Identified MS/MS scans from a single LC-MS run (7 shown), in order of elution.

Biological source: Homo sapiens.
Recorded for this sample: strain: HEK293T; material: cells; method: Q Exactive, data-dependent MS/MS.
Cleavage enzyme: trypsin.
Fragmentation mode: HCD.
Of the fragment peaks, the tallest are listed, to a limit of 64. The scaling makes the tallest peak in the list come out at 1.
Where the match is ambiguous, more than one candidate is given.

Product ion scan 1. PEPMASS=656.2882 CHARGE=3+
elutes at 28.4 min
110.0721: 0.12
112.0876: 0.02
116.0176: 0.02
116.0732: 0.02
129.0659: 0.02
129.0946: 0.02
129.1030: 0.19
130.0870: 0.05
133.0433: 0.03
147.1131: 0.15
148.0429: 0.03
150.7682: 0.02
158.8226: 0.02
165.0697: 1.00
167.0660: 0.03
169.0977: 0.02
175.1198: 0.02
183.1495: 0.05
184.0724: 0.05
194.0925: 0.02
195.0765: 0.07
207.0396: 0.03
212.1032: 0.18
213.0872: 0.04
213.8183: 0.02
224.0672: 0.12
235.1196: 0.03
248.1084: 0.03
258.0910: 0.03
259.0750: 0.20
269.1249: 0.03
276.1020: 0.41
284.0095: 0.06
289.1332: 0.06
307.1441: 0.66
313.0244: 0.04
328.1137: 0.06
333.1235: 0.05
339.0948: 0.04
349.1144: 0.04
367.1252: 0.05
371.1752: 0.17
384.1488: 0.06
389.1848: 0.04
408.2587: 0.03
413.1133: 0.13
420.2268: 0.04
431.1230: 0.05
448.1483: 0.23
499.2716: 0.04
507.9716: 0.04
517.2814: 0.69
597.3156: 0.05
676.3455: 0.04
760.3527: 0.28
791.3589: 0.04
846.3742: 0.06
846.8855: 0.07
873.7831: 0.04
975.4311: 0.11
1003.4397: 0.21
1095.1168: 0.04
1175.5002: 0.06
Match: M[Oxidation]QGDPDDTSHRGHPLC[Carbamidomethyl]K
Match confidence: 90%
Lower-ranked matches: none
PTMs: oxidation on M1 and carbamidomethylation on C16 | Chemical formula: C78H123N27O29S2 | Matched intensity: 57% | Residues whose order the peaks leave open: M1-Q2, P5-H13
Identified fragments: imm(H) (110.0721); imm(R-NH3) (112.0876); y1-H2O (129.1030); y1-NH3 (130.0870); imm(C(cam)) (133.0433); y1 (147.1131); b2-CH4SO (212.1032); internal DP (213.0872); internal HP (235.1196); a2 (248.1084); b2-H2O (258.0910); b2-NH3 (259.0750); b3-CH4SO (269.1249); b2 (276.1020); y2-H2O (289.1332); y2 (307.1441); internal DPD (328.1137); b3 (333.1235); internal PLC[Carbamidomethyl] (371.1752); y3 (420.2268); b4-NH3 (431.1230); b4 (448.1483); y4-H2O (499.2716); y4 (517.2814); y13 2+ (760.3527)

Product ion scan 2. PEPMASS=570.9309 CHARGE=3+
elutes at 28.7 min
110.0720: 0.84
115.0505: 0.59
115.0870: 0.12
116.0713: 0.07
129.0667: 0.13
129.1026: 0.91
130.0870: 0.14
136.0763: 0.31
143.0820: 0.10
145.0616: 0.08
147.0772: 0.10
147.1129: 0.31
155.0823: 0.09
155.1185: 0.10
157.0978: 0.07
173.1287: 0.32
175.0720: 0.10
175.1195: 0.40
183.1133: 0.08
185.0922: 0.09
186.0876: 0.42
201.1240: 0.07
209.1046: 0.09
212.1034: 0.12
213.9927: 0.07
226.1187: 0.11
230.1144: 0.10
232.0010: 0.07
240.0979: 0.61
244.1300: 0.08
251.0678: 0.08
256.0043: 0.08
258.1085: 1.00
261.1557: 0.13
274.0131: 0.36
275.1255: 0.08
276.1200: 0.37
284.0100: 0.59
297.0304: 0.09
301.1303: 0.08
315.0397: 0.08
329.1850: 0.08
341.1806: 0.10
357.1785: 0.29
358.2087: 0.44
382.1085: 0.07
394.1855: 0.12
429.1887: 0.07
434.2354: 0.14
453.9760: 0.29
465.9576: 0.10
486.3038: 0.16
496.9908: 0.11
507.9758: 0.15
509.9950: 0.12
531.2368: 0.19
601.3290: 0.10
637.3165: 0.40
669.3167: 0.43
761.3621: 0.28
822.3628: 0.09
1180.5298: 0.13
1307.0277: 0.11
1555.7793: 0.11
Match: [Carbamyl]-AAAHHYGAQC[Carbamidomethyl]DKPNK
Match confidence: 99%
Lower-ranked matches: none
PTMs: carbamylation on the N-terminus and carbamidomethylation on C10 | Chemical formula: C71H107N25O23S | Matched intensity: 38% | Residues whose order the peaks leave open: A3-H4, Y6-A8
Identified fragments: imm(H) (110.0720); b1 (115.0505); y1-H2O (129.1026); y1-NH3 (130.0870); imm(Y) (136.0763); y1 (147.1129); b2 (186.0876); y2-NH3 (244.1300); y2 (261.1557); y3-NH3 (341.1806); y3 (358.2087); b4 (394.1855); internal HYGA (429.1887); y4 (486.3038); b5 (531.2368); y5 (601.3290); y6 (761.3621); b8 (822.3628)

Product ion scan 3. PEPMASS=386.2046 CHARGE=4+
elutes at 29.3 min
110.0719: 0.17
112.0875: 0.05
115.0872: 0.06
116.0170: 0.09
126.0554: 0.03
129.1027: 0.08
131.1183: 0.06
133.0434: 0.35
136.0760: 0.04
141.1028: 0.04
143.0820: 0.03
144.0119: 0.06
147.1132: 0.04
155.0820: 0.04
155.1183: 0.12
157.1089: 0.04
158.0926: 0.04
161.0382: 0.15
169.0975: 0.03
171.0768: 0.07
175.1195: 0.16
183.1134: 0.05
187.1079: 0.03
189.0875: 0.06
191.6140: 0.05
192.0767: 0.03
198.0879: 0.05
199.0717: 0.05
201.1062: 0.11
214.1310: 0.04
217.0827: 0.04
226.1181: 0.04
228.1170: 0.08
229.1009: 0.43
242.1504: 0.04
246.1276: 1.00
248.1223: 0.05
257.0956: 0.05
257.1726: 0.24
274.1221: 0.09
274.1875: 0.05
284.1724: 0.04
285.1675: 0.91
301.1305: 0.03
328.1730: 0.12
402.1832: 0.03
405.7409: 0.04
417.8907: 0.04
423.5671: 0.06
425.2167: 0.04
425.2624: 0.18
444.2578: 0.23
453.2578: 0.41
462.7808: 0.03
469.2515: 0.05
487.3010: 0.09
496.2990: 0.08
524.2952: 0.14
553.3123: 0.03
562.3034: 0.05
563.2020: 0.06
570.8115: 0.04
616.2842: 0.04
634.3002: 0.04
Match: C[Carbamidomethyl]LQSEPARRPTAR
Match confidence: 90%
Lower-ranked matches: none
PTMs: carbamidomethylation on C1 | Chemical formula: C62H108N24O20S | Matched intensity: 31% | Residues whose order the peaks leave open: C1-L2, S4-E5, P6-R9, P10-A12
Identified fragments: imm(R-NH3) (112.0875); a1 (133.0434); y1-H2O (157.1089); y1-NH3 (158.0926); y1 (175.1195); a2 (246.1276); b2 (274.1221); b3 (402.1832); y7-NH3 2+ (405.7409); y11 3+ (423.5671); y4 (444.2578); y8 2+ (462.7808); y10-NH3 2+ (562.3034); y10 2+ (570.8115)

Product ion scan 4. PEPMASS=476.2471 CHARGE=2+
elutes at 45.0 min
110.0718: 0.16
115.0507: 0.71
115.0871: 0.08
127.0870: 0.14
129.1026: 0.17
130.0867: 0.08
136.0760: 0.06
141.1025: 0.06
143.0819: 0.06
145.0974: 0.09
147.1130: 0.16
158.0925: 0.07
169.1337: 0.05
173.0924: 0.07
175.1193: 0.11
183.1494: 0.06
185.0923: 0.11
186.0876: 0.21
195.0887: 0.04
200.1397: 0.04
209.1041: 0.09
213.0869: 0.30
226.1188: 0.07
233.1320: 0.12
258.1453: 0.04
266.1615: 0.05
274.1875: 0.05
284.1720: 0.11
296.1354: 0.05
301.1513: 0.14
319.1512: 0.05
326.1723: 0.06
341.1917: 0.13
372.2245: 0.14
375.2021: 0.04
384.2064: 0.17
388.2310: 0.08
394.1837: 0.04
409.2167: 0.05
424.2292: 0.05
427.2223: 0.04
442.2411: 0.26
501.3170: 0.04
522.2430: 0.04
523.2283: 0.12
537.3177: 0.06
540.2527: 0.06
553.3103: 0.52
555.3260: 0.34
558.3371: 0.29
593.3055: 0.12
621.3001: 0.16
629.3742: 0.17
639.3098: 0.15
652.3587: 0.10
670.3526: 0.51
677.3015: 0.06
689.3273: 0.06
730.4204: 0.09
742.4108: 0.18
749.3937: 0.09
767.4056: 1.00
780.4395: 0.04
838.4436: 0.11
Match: [Acetyl]-AAPDITGHK
Match confidence: 99%
Lower-ranked matches: none
PTMs: acetylation on the N-terminus | Chemical formula: C41H66N12O14 | Matched intensity: 44% | Residues whose order the peaks leave open: none
Identified fragments: imm(H) (110.0718); y1-H2O (129.1026); y1-NH3 (130.0867); y1 (147.1130); b2 (185.0923); y2-H2O (266.1615); y2 (284.1720); internal TGH (296.1354); internal PDI (326.1723); y3 (341.1917); y7-H2O 2+ (375.2021); y7 2+ (384.2064); internal ITGH (409.2167); y4-H2O (424.2292); internal PDIT (427.2223); y4 (442.2411); y5-H2O (537.3177); y5 (555.3260); internal PDITGH (621.3001); y6 (670.3526); y7-H2O (749.3937); y7 (767.4056); y8 (838.4436)

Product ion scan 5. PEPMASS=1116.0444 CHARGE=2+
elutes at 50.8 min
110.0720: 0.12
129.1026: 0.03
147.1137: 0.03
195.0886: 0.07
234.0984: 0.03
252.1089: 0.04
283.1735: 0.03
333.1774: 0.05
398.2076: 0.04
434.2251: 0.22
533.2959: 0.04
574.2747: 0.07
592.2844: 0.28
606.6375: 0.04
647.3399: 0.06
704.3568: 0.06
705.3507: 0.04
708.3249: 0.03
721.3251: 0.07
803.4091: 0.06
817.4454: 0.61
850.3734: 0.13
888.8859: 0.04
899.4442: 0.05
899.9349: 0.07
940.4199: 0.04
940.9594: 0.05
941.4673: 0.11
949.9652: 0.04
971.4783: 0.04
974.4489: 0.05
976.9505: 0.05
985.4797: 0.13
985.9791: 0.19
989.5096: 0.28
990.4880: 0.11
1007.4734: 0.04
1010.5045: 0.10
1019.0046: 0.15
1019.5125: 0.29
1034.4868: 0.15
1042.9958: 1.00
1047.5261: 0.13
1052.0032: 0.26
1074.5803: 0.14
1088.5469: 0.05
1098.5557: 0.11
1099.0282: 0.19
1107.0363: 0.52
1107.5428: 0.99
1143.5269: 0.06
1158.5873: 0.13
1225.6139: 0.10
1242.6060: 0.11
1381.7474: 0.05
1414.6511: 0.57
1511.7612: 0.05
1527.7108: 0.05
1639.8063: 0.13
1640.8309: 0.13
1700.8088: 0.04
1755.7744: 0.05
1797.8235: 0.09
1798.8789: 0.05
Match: HGGPKDEERHVGDLGNVTADK
Match confidence: 99%
Lower-ranked matches: none
PTMs: none | Chemical formula: C92H147N31O34 | Matched intensity: 80% | Residues whose order the peaks leave open: P4-D6, G12-D13
Identified fragments: imm(H) (110.0720); y1-H2O (129.1026); y1 (147.1137); b2 (195.0886); b3-H2O (234.0984); b3 (252.1089); y3 (333.1774); internal GPKD (398.2076); y4 (434.2251); y5 (533.2959); b6-H2O (574.2747); b6 (592.2844); y6 (647.3399); y7 (704.3568); b7 (721.3251); y8 (817.4454); b8 (850.3734); b17 2+ (899.4442); b18-H2O 2+ (940.9594); b18 2+ (949.9652); y10-H2O (971.4783); b19-NH3 2+ (976.9505); b19 2+ (985.4797); b19 2+ 13C (985.9791); y10 (989.5096); y18 2+ (990.4880); y19-NH3 2+ (1010.5045); y19 2+ (1019.0046); y19 2+ 13C (1019.5125); b20-NH3 2+ (1034.4868); b20 2+ (1042.9958); y20 2+ (1047.5261); y11 (1088.5469); p-H2O 2+ (1107.0363); p-NH3 2+ (1107.5428); b10 (1143.5269); y12 (1225.6139); b11 (1242.6060); b13 (1414.6511); b14 (1527.7108); y15 (1639.8063)

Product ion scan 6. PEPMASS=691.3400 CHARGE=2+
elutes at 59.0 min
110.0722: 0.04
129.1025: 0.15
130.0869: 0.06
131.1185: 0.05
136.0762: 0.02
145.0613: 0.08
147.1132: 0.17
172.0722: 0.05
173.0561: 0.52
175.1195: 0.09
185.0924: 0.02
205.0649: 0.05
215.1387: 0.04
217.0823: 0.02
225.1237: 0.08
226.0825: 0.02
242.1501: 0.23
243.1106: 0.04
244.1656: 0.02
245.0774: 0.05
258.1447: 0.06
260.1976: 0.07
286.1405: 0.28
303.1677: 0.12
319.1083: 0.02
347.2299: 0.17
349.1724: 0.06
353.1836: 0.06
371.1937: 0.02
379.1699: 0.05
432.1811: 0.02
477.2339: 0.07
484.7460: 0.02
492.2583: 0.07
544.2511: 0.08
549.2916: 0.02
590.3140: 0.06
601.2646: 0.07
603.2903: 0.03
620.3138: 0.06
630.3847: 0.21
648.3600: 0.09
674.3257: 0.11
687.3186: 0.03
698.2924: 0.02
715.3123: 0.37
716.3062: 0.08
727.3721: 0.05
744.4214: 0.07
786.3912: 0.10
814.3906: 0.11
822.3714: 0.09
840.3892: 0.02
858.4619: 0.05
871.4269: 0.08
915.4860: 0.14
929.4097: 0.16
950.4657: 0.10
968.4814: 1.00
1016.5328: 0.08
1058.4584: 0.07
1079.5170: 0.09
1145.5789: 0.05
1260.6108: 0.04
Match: [Carbamyl]-ELQPGSHIQSDK
Match confidence: 99%
Lower-ranked matches: none
PTMs: carbamylation on the N-terminus | Chemical formula: C57H92N18O22 | Matched intensity: 51% | Residues whose order the peaks leave open: G5-S6, S10-D11
Identified fragments: imm(H) (110.0722); y1-H2O (129.1025); y1-NH3 (130.0869); a1 (145.0613); y1 (147.1132); b1 (173.0561); internal LQ (242.1501); a2 (258.1447); b2 (286.1405); y3 (349.1724); internal PGSH (379.1699); y4 (477.2339); y9 2+ (484.7460); internal PGSHI (492.2583); y5 (590.3140); internal PGSHIQ (620.3138); y6 (727.3721); y8 (871.4269); y9-H2O (950.4657); y9 (968.4814); y10-NH3 (1079.5170)
Probably co-isolated: SRGGGEGNVDETGNNPSVSLK/3 at m/z 692.00, with y2 (260.1976); y3 (347.2299); b6 (544.2511); y6 (630.3847); b8 (715.3123); y7 (744.4214); y9 (915.4860); b10 (929.4097); y10 (1016.5328); b11 (1058.4584); y11 (1145.5789); y12 (1260.6108)

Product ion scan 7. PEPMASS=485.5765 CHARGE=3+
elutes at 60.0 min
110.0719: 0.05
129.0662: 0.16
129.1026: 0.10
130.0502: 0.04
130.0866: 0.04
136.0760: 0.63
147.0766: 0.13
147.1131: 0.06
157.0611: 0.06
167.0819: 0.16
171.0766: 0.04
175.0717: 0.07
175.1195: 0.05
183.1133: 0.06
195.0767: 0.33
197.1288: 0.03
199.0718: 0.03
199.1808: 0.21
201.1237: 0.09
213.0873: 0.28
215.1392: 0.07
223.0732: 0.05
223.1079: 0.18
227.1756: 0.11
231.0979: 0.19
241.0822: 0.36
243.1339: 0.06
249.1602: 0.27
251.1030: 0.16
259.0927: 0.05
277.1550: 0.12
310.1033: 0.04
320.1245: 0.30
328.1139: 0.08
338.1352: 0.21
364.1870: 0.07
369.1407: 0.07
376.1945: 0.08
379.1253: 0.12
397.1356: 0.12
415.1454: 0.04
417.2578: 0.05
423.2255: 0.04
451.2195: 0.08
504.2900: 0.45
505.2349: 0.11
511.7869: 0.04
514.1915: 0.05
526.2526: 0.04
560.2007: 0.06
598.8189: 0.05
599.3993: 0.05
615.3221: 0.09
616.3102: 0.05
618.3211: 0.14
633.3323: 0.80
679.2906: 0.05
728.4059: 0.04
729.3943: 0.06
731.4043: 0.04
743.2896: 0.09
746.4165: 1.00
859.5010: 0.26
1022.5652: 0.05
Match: EESSYILESNRK
Match confidence: 99%
Lower-ranked matches: none
PTMs: none | Chemical formula: C61H99N17O24 | Matched intensity: 73% | Residues whose order the peaks leave open: N10-R11
Identified fragments: y1-H2O (129.1026); y1-NH3 (130.0866); imm(Y) (136.0760); internal SS-CO (147.0766); y1 (147.1131); internal SS-H2O (157.0611); internal SS (175.0717); internal IL-CO (199.1808); internal LE-CO (215.1392); internal SY-CO (223.1079); internal IL (227.1756); a2 (231.0979); b2-H2O (241.0822); internal LE (243.1339); internal YI-CO (249.1602); internal SY (251.1030); b2 (259.0927); internal YI (277.1550); internal SSY-H2O (320.1245); b3-H2O (328.1139); internal SSY (338.1352); internal SYI (364.1870); b4-H2O (415.1454); y3 (417.2578); internal SSYI (451.2195); y4 (504.2900); y8 2+ (511.7869); y10 2+ (598.8189); y5-H2O (615.3221); y5-NH3 (616.3102); y5 (633.3323); y6-H2O (728.4059); y6-NH3 (729.3943); y6 (746.4165); y7 (859.5010); y8 (1022.5652)